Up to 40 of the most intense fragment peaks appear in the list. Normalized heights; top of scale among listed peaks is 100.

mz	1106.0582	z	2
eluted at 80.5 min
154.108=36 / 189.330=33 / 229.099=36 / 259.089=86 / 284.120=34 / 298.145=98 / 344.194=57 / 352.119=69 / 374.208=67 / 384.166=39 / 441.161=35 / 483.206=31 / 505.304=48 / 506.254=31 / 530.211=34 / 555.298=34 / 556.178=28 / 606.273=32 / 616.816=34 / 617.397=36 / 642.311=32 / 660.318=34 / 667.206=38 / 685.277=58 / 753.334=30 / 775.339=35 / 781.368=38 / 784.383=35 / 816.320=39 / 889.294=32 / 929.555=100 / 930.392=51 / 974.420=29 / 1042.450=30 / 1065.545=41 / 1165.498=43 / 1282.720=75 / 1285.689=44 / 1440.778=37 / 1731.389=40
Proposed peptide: EEEPEAMLPGAQPTLISAISK, 90%
Modified residues: none
Elemental formula: C96H159N23O34S
Monoisotopic mass: 2210.1141 Da
Matched intensity: 23%
Cleavages seen: 6 of 20
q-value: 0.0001
Protein match: Fatty acid synthase (Fasn, P12785)
Residues: 1852-1872
Stretches of unproven order: E3-A6, P9-Q12, P13-I16, S17-K21
Ion assignments:
259.089: b2
505.304: y5
685.277: b6
816.320: b7
929.555: y9
1282.720: y13

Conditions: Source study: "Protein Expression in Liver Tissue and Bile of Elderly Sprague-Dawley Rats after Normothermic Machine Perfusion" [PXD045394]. The sample was taken from Rattus norvegicus. Recorded for this sample: strain: Sprague-Dawley; material: liver tissue. Cleaved with trypsin. Spectra from impact II.